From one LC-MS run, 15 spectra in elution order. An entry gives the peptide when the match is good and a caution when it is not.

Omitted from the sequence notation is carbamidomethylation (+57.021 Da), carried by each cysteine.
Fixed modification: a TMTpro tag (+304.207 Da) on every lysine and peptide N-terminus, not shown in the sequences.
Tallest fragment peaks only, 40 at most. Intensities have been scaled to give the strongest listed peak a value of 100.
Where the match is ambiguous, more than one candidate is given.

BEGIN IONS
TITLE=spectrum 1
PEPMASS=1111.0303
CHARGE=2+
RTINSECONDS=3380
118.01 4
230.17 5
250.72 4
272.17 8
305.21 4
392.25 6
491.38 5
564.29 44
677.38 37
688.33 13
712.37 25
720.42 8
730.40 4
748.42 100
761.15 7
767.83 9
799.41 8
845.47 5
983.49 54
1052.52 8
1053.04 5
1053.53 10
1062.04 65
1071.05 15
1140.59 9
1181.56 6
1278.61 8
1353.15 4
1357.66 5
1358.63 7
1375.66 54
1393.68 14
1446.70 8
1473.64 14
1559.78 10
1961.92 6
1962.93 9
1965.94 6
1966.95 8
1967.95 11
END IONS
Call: SGDLAPPES[Phospho]PSSPGQASPR (very high)
Explained intensity: 79% | Bond coverage: 9 of 18 | Protein's organism: Mus musculus
Interpreted peaks:
- 272.17: y_2
- 305.21: intact tag
- 392.25: b_1
- 564.29: b_3
- 677.38: b_4
- 688.33: y_14-H3PO4^2
- 712.37: y_7
- 720.42: a_5
- 730.40: b_5-H2O
- 748.42: b_5
- 799.41: y_8
- 845.47: b_6
- 983.49: y_10
- 1052.52: y_11-H3PO4
- 1062.04: prec-H3PO4^2
- 1140.59: b_9-H3PO4
- 1181.56: y_12-H3PO4
- 1278.61: y_13-H3PO4
- 1375.66: y_14-H3PO4
- 1446.70: y_15-H3PO4
- 1473.64: y_14
- 1559.78: y_16-H3PO4

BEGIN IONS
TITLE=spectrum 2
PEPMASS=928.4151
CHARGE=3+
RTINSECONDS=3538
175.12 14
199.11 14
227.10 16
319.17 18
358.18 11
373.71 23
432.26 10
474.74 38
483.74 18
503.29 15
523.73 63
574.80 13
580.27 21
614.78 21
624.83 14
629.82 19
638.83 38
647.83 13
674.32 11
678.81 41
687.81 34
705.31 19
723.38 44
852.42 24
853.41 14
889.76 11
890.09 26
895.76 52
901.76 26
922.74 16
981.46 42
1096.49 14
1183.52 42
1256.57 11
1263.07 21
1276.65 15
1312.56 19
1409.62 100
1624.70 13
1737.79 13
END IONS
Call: S[Phospho]RSESDLSQPESDEEGYALSGR (moderate) or SRS[Phospho]ESDLSQPESDEEGYALSGR (very low)
Protein's organism: Mus musculus
Interpreted peaks, taking the likeliest candidate:
- 175.12: y_1
- 199.11: int PE-CO
- 227.10: int PE
- 319.17: y_3
- 358.18: b_3^2
- 373.71: b_4-H3PO4^2
- 432.26: y_4
- 474.74: b_6-H3PO4^2
- 503.29: y_5
- 523.73: b_6^2
- 574.80: b_8-H3PO4^2
- 580.27: b_7^2
- 614.78: b_8-H2O^2
- 638.83: b_9-H3PO4^2
- 678.81: b_9-H2O^2
- 687.81: b_9^2
- 705.31: y_13^2
- 723.38: y_7
- 852.42: y_8
- 895.76: prec-H3PO4^3
- 922.74: prec-NH3^3
- 981.46: y_9
- 1096.49: y_10
- 1183.52: y_11
- 1276.65: b_9-H3PO4
- 1312.56: y_12
- 1409.62: y_13
- 1624.70: y_15
- 1737.79: y_16

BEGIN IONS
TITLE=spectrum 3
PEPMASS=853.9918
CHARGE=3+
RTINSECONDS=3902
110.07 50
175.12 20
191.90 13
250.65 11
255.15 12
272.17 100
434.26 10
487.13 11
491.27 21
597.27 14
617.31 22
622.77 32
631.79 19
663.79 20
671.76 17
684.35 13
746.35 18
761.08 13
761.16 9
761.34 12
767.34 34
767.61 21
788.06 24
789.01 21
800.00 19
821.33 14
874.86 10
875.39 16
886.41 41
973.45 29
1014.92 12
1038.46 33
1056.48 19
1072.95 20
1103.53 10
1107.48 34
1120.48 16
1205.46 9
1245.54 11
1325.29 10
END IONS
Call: ESYSDSM[Oxidation]HS[Phospho]YEEFS[Phospho]EPR (very high)
Explained intensity: 55% | Bond coverage: 7 of 16 | Protein's organism: Mus musculus
Interpreted peaks:
- 110.07: immonium H
- 175.12: y_1
- 255.15: y_2-NH3
- 272.17: y_2
- 434.26: b_1
- 617.31: y_5-H3PO4
- 663.79: b_9-H3PO4^2
- 671.76: y_10-H3PO4^2
- 684.35: b_3
- 746.35: y_6-H3PO4
- 821.33: prec-H3PO4^3
- 875.39: y_7-H3PO4
- 886.41: b_5
- 973.45: b_6
- 1038.46: y_8-H3PO4
- 1056.48: b_7-CH4SO
- 1120.48: b_7
- 1205.46: y_9-H3PO4

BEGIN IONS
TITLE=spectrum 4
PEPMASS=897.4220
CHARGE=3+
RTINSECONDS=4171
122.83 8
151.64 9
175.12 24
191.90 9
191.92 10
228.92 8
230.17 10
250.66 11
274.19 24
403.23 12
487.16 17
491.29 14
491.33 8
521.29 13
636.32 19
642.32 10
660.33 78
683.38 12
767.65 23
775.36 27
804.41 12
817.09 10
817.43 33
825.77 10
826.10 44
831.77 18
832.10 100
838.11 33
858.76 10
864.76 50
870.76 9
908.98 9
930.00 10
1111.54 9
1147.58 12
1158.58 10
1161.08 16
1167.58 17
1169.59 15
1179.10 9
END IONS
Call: TDDVS[Phospho]EKTS[Phospho]LADQEEVR (moderate) or TDDVS[Phospho]EKT[Phospho]SLADQEEVR (very low)
Protein's organism: Mus musculus
Interpreted peaks, taking the likeliest candidate:
- 175.12: y_1
- 274.19: y_2
- 403.23: y_3
- 521.29: b_2
- 636.32: b_3
- 642.32: y_5-H2O
- 660.33: y_5
- 683.38: b_7-H3PO4^2
- 775.36: y_6
- 804.41: b_5-H3PO4
- 864.76: prec-H3PO4^3

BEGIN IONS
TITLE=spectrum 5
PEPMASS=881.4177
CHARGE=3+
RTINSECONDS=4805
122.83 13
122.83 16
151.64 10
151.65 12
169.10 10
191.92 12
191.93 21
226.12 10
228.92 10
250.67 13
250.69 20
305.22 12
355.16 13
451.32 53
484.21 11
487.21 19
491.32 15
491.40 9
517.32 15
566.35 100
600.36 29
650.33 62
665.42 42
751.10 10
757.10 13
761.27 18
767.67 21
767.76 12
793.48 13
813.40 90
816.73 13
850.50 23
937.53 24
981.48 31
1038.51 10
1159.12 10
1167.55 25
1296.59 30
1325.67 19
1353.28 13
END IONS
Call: ETDYPAGEELS[Phospho]ESGQVDK (high)
Explained intensity: 62% | Bond coverage: 12 of 17 | Protein's organism: Mus musculus
Interpreted peaks:
- 169.10: int PA
- 226.12: int PAG
- 305.22: intact tag
- 355.16: int PAGE
- 451.32: y_1
- 484.21: int PAGEE
- 566.35: y_2
- 650.33: b_3
- 665.42: y_3
- 793.48: y_4
- 813.40: b_4
- 850.50: y_5
- 937.53: y_6
- 981.48: b_6
- 1038.51: b_7
- 1167.55: b_8
- 1296.59: b_9

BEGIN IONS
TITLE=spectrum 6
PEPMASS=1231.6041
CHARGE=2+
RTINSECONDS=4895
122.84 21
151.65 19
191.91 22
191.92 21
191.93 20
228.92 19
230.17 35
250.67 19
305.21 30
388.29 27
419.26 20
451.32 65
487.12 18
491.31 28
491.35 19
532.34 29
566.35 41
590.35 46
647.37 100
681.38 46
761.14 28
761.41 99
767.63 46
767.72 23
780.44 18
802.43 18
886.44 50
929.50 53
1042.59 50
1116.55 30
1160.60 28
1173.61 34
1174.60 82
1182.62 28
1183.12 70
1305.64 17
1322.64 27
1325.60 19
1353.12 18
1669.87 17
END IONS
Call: GGIDNPAITS[Phospho]DQEVDDK (moderate) or GGIDNPAIT[Phospho]SDQEVDDK (very low)
Protein's organism: Mus musculus
Interpreted peaks, taking the likeliest candidate:
- 305.21: intact tag
- 419.26: b_2
- 451.32: y_1
- 532.34: b_3
- 566.35: y_2
- 647.37: b_4
- 681.38: y_3
- 761.41: b_5
- 780.44: y_4
- 929.50: b_7
- 1042.59: b_8
- 1182.62: prec-H3PO4^2
- 1183.12: prec-H3PO4^2 13C
- 1322.64: y_9-H3PO4

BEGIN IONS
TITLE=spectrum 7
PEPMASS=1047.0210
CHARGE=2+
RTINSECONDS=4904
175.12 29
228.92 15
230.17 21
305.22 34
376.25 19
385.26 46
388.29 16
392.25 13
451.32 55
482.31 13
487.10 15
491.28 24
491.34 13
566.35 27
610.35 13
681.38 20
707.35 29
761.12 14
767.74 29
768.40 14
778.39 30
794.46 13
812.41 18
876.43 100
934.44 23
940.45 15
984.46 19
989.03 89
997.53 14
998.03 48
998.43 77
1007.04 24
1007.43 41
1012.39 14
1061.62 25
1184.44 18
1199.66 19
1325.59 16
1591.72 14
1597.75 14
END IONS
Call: ADSEASS[Phospho]GPLLDDK (low) or ADSEAS[Phospho]SGPLLDDK (low)
Protein's organism: Mus musculus
Interpreted peaks, taking the likeliest candidate:
- 305.22: intact tag
- 376.25: b_1
- 451.32: y_1
- 491.28: b_2
- 566.35: y_2
- 681.38: y_3
- 707.35: b_4
- 778.39: b_5
- 794.46: y_4
- 934.44: b_7-H3PO4
- 998.03: prec-H3PO4^2
- 1061.62: y_7

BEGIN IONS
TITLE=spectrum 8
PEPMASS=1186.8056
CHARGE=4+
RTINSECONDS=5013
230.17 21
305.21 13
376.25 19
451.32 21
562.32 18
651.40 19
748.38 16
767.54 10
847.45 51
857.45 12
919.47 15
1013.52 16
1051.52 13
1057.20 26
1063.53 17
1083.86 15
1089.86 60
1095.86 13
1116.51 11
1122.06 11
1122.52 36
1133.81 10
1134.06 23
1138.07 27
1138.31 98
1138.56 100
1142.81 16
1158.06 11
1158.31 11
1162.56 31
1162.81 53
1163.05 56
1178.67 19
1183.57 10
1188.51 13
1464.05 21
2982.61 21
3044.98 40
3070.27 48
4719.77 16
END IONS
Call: AADLEDT[Phospho]T[Phospho]EEETAKDNGEVEDQEEKEDAEK (very low) or AADLEDT[Phospho]TEEET[Phospho]AKDNGEVEDQEEKEDAEK (very low) or AADLEDTT[Phospho]EEET[Phospho]AKDNGEVEDQEEKEDAEK (very low)
Interpreted peaks, taking the likeliest candidate:
- 305.21: intact tag
- 376.25: b_1
- 451.32: y_1
- 562.32: b_3
- 651.40: y_3
- 748.38: y_14^3
- 919.47: b_6
- 1122.06: y_14^2

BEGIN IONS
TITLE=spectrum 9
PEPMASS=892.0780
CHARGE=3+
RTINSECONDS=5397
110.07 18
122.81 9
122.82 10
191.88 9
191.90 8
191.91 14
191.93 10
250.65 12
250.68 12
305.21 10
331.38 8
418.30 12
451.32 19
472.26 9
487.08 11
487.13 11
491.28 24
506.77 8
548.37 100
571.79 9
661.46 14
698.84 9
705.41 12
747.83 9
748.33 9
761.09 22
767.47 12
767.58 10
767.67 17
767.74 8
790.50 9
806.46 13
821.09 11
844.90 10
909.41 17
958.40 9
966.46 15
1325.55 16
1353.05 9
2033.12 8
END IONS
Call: IASETHS[Phospho]EGS[Phospho]EYEELPK (high) or IASETHS[Phospho]EGSEY[Phospho]EELPK (very low)
Explained intensity: 43% | Bond coverage: 8 of 16 | Protein's organism: Mus musculus
Interpreted peaks, taking the likeliest candidate:
- 110.07: immonium H
- 305.21: intact tag
- 418.30: b_1
- 451.32: y_1
- 472.26: b_6^2
- 506.77: b_7-H3PO4^2
- 548.37: y_2
- 661.46: y_3
- 705.41: b_4
- 747.83: b_11-H3PO4^2
- 790.50: y_4
- 806.46: b_5
- 958.40: b_14-H3PO4^2

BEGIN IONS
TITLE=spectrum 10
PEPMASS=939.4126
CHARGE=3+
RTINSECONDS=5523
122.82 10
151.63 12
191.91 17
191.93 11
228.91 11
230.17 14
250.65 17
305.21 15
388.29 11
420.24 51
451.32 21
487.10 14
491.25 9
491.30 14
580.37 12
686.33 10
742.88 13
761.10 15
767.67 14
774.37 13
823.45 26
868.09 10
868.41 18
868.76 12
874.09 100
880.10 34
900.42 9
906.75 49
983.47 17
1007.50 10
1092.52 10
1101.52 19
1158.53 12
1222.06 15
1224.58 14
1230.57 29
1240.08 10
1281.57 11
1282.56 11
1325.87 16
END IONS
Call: DETFGEYRS[Phospho]LES[Phospho]DNEEK (high)
Explained intensity: 30% | Bond coverage: 5 of 16 | Protein's organism: Mus musculus
Interpreted peaks:
- 305.21: intact tag
- 420.24: b_1
- 451.32: y_1
- 580.37: y_2
- 686.33: b_9-H3PO4^2
- 742.88: b_10-H3PO4^2
- 823.45: y_4
- 906.75: prec-H3PO4^3
- 983.47: b_6
- 1007.50: y_6-H3PO4

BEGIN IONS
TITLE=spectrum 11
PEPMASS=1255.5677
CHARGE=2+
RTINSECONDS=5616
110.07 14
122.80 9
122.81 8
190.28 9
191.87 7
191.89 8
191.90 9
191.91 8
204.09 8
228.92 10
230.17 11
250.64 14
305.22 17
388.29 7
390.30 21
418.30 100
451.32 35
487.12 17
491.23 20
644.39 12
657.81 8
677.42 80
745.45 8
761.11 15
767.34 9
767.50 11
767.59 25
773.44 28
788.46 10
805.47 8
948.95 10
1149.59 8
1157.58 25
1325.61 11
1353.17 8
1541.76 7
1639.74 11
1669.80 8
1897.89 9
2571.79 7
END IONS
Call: LPEEPS[Phospho]S[Phospho]EDEQQPEK (high)
Explained intensity: 49% | Bond coverage: 6 of 14 | Protein's organism: Mus musculus
Interpreted peaks:
- 305.22: intact tag
- 390.30: a_1
- 418.30: b_1
- 451.32: y_1
- 644.39: b_3
- 677.42: y_3
- 745.45: a_4
- 773.44: b_4
- 788.46: y_4-NH3
- 805.47: y_4

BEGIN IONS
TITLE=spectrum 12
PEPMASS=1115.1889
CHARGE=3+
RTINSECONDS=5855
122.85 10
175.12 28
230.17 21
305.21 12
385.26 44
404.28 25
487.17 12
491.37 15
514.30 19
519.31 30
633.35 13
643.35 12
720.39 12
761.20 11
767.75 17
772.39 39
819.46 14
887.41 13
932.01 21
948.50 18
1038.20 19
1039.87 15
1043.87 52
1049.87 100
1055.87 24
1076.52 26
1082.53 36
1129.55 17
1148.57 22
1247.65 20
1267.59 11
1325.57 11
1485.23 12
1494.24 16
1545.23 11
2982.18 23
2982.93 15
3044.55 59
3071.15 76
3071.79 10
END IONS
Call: VDNSVEAEVNS[Phospho]KSS[Phospho]LEDEEEPIR (low) or VDNSVEAEVNS[Phospho]KS[Phospho]SLEDEEEPIR (very low) or VDNSVEAEVNSKS[Phospho]S[Phospho]LEDEEEPIR (very low)
Protein's organism: Mus musculus
Interpreted peaks, taking the likeliest candidate:
- 175.12: y_1
- 305.21: intact tag
- 385.26: y_3
- 404.28: b_1
- 514.30: y_4
- 519.31: b_2
- 633.35: b_3
- 643.35: y_5
- 720.39: b_4
- 772.39: y_6
- 819.46: b_5
- 887.41: y_7
- 932.01: b_12-H3PO4^2
- 948.50: b_6
- 1082.53: prec-H3PO4^3
- 1129.55: y_9
- 1148.57: b_8
- 1247.65: b_9

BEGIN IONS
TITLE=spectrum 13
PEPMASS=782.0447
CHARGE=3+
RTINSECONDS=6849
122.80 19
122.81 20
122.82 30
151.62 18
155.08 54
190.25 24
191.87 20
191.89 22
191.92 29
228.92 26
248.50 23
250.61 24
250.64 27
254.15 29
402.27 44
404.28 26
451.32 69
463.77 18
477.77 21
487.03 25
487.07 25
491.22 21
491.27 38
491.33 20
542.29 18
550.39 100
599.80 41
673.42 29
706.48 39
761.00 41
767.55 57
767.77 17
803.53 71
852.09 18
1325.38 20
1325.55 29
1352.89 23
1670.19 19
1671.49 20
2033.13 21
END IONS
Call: VLS[Phospho]STS[Phospho]EEDEPGVVK (very low) or VLSS[Phospho]TS[Phospho]EEDEPGVVK (very low) or VLS[Phospho]ST[Phospho]SEEDEPGVVK (very low) or VLSS[Phospho]T[Phospho]SEEDEPGVVK (very low)
Interpreted peaks, taking the likeliest candidate:
- 254.15: int PGV
- 402.27: y_5^2
- 404.28: b_1
- 451.32: y_1
- 550.39: y_2
- 673.42: b_4-H3PO4
- 706.48: y_4
- 803.53: y_5

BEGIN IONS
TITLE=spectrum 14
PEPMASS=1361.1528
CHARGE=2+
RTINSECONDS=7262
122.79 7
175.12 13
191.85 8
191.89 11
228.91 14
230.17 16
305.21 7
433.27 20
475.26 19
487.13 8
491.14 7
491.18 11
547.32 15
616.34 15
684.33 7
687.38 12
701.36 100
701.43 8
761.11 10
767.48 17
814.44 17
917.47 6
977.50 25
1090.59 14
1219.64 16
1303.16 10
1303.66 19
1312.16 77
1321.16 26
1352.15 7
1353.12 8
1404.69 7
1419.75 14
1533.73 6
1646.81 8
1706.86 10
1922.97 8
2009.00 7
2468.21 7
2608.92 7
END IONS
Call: QNS[Phospho]ATESAESIEIYIPEAQTR (high)
Explained intensity: 68% | Bond coverage: 11 of 20 | Protein's organism: Mus musculus
Interpreted peaks:
- 175.12: y_1
- 305.21: intact tag
- 433.27: b_1
- 475.26: y_4
- 547.32: b_2
- 616.34: b_3-H3PO4
- 684.33: y_6-NH3
- 687.38: b_4-H3PO4
- 701.36: y_6
- 814.44: y_7
- 917.47: b_6-H3PO4
- 977.50: y_8
- 1090.59: y_9
- 1219.64: y_10
- 1312.16: prec-H3PO4^2
- 1352.15: prec-H2O^2
- 1404.69: b_11-H3PO4
- 1419.75: y_12
- 1533.73: b_12-H3PO4
- 1646.81: b_13-H3PO4
- 1706.86: y_15
- 1922.97: b_15-H3PO4

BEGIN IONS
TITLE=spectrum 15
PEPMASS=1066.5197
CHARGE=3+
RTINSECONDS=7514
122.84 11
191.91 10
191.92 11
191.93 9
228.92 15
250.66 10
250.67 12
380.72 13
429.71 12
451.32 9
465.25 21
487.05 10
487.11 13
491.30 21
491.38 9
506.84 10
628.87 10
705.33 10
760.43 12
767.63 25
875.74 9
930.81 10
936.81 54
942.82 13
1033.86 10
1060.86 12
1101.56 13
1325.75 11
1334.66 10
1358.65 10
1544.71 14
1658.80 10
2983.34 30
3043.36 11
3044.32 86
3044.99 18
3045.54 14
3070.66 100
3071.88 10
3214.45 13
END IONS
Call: ESRT[Phospho]PEELTILGETQEEEDEILPR (low) or ES[Phospho]RTPEELTILGETQEEEDEILPR (very low)
Interpreted peaks, taking the likeliest candidate:
- 380.72: b_4-H3PO4^2
- 429.71: b_4^2
- 705.33: b_9-H2O^2
- 760.43: b_4-H3PO4
- 1033.86: prec-H3PO4^3
- 1060.86: prec-NH3^3
- 1358.65: y_11
- 1544.71: y_13

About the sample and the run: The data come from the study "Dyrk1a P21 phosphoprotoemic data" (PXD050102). Taxon: Mus musculus. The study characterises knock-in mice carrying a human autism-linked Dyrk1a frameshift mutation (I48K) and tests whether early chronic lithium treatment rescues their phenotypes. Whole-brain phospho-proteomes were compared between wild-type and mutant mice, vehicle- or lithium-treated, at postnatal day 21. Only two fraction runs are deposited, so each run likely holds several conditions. Sample details: material: whole brain; time: postnatal day 21; extract: phosphopeptide immunoaffinity enrichment. Protein cleavage by trypsin. Instrument = Orbitrap Fusion; fragmentation = HCD.